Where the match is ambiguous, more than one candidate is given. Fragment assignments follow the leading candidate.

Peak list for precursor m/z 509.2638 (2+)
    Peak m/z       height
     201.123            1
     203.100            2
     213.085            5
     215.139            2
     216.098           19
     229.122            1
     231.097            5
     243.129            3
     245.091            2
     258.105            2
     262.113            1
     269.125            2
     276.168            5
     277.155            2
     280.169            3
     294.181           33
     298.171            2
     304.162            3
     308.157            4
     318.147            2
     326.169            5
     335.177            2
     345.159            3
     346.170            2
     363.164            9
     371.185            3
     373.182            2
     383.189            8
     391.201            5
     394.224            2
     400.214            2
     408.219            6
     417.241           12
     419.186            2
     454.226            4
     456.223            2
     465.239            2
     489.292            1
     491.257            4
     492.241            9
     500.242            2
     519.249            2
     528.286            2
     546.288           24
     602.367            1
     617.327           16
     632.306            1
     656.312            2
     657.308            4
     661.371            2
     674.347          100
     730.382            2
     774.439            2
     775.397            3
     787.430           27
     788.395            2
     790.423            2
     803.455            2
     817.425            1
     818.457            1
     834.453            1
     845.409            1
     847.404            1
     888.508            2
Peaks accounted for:
304.162,y2
417.241,y3
546.288,y4
617.327,y5
674.347,y6
787.430,y7
231.097,b2
400.214,y3-NH3
213.085,b2-H2O
326.169,b3-H2O
383.189,b4-H2O
454.226,b5-H2O
203.100,a2
215.139,internal TI
Best hit: ETIGAELER (0.99)
Mods: none | Calculated monoisotopic mass: 1016.5138 Da | Error: -0.8 ppm | Explained intensity: 56% | Bonds covered: 6 of 8 | Precursor neutral mass: 1016.513 Da | Order taken from the database: E1-T2, E8-R9

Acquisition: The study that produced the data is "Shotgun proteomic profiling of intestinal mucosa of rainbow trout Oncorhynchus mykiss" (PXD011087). The analysed material came from Oncorhynchus mykiss. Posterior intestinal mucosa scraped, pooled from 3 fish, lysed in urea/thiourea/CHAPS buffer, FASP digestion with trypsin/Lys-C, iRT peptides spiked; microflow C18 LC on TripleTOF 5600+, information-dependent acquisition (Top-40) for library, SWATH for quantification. Sample details: material: posterior intestinal mucosa; treatment: Yersinia ruckeri biotype 2 (A7959-11) bath exposure; time: 3 days post exposure; extract: FASP tryptic digest. Digestion was done with trypsin. Note that the instrument was TripleTOF 5600.